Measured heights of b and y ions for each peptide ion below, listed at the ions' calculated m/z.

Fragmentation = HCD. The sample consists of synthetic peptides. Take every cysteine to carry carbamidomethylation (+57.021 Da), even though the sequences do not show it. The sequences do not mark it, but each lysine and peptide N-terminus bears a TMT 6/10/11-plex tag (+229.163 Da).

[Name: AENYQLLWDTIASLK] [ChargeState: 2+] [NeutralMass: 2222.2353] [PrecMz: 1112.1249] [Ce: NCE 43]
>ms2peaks
[301.207, 32.0] b(1)
[376.276, 62.0] y(1)
[430.250, 52.0] b(2)
[489.360, 16.0] y(2)
[544.293, 67.0] b(3)
[576.392, 30.0] y(3)
[647.429, 26.0] y(4)
[707.356, 51.0] b(4)
[760.513, 7.0] y(5)
[835.415, 100.0] b(5)
[861.561, 15.0] y(6)
[897.504, 4.0] y(13)^2+
[948.499, 51.0] b(6)
[976.588, 7.0] y(7)
[1061.583, 26.0] b(7)
[1162.667, 8.0] y(8)
[1247.662, 2.0] b(8)
[1275.751, 3.0] y(9)
[1362.689, 7.0] b(9)
[1463.737, 1.0] b(10)
END

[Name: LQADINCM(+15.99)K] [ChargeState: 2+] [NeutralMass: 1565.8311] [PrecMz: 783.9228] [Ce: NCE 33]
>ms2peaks
[343.254, 75.0] b(1)
[376.276, 31.0] y(1)
[471.313, 52.0] b(2)
[523.311, 5.0] y(2)
[542.350, 17.0] b(3)
[657.377, 100.0] b(4)
[683.342, 8.0] y(3)
[770.461, 25.0] b(5)
[797.385, 12.0] y(4)
[884.504, 17.0] b(6)
[910.469, 16.0] y(5)
[1025.496, 4.0] y(6)
[1044.535, 7.0] b(7)
[1096.533, 6.0] y(7)
[1191.570, 3.0] b(8)
[1224.591, 6.0] y(8)
END

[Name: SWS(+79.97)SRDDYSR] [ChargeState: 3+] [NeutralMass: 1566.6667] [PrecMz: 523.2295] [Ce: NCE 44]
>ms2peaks
[175.119, 83.0] y(1)
[262.151, 19.0] y(2)
[317.202, 29.0] b(1)
[406.188, 3.0] y(6)^2+
[425.214, 100.0] y(3)
[449.704, 11.0] y(7)^2+
[503.282, 8.0] b(2)
[540.241, 37.0] y(4)
[655.268, 29.0] y(5)
END